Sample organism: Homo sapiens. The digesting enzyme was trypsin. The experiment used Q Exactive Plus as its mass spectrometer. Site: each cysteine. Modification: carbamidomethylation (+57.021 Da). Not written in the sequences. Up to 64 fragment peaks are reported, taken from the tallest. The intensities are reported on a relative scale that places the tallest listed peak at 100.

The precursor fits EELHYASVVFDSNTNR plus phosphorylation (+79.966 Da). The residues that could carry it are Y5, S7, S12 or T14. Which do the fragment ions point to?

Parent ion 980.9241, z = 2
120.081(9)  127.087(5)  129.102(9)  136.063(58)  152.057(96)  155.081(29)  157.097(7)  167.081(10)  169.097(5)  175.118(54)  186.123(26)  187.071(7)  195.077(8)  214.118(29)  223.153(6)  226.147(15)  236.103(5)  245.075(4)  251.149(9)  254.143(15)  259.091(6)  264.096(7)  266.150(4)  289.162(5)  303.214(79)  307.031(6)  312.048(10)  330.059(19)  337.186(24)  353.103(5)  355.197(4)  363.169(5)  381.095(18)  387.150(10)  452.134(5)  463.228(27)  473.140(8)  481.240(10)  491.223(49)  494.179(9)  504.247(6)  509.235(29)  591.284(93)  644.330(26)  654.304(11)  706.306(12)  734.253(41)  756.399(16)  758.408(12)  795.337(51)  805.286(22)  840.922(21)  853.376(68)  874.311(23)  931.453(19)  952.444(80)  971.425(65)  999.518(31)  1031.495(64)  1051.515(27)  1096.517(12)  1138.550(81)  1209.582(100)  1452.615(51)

Ion evidence (y10 at 1138.550 and y11 at 1209.582) fits Y5, not S7. Looking at y5 at 591.284, y10 at 1138.550 and y11 at 1209.582, the match is with Y5, not with S12. The ion evidence from y5 at 591.284, y10 at 1138.550 and y11 at 1209.582 matches a modified Y5 and not a modification on T14. The site turns out to be Y5: EELHY[Phospho]ASVVFDSNTNR.

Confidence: 99%
Explained peaks: [(1209.582, "y11"), (591.284, "y5"), (1138.550, "y10"), (952.444, "y8"), (853.376, "y7"), (175.118, "y1"), (795.337, "y13++"), (1452.615, "y12"), (491.223, "b4-H2O"), (734.253, "b5-H2O"), (509.235, "b4"), (1051.515, "y9"), (805.286, "b6-H2O"), (381.095, "internal HY[Phospho]"), (706.306, "y6"), (481.240, "a4"), (120.081, "imm(F)"), (494.179, "internal LHY[Phospho]"), (251.149, "internal LH"), (223.153, "internal LH-CO"), (259.091, "b2"), (504.247, "y4"), (452.134, "internal HY[Phospho]A"), (289.162, "y2"), (353.103, "internal HY[Phospho]-CO")]